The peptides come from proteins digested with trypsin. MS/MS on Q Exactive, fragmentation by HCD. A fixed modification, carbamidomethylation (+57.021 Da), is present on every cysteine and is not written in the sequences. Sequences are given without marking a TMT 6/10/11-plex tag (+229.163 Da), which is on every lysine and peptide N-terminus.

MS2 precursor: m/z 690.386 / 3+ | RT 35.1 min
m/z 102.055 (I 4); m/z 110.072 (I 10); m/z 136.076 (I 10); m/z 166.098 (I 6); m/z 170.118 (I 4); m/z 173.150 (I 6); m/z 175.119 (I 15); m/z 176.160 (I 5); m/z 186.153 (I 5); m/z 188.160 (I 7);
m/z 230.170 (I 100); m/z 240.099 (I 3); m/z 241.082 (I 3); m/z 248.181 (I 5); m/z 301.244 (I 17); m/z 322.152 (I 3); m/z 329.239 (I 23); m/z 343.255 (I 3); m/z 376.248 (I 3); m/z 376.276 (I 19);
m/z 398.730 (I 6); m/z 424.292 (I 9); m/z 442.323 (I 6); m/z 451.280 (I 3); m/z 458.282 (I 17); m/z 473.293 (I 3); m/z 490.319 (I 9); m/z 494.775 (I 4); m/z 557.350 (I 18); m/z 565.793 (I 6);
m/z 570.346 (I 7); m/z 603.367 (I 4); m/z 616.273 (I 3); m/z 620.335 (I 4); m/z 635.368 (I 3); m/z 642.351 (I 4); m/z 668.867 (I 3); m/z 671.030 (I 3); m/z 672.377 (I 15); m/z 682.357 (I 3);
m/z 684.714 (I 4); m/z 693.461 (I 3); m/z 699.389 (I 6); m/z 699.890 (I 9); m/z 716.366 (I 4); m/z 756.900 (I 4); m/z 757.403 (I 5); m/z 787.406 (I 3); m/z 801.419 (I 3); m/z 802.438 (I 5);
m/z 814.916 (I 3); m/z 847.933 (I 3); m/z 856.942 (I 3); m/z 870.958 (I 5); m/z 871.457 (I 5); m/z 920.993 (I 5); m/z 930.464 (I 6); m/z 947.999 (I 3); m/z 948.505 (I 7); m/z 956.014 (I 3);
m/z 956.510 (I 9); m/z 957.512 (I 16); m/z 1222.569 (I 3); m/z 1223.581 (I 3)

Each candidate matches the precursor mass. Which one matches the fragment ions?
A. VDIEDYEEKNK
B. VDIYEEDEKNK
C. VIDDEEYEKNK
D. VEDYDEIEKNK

C, which is VIDDEEYEKNK. Matching b and y ions: 9 for A, 8 for B, 14 for C and 7 for D.

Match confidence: 0.99
Explained peaks: 376.276 y1; 490.319 y2; 424.292 y3++; 570.346 y5++; 699.389 y7++; 756.900 y8++; 870.958 y10++; 329.239 b1; 442.323 b2; 557.350 b3; 672.377 b4; 801.419 b5; 930.464 b6; 1222.569 b8; 473.293 y2-NH3; 301.244 a1; 684.714 precursor-NH3+++; 102.055 Imm-E; 136.076 Imm-Y; 230.170 whole tag; 699.890 y7++ M+1; 757.403 y8++ M+1; 871.457 y10++ M+1; 1223.581 b8 M+1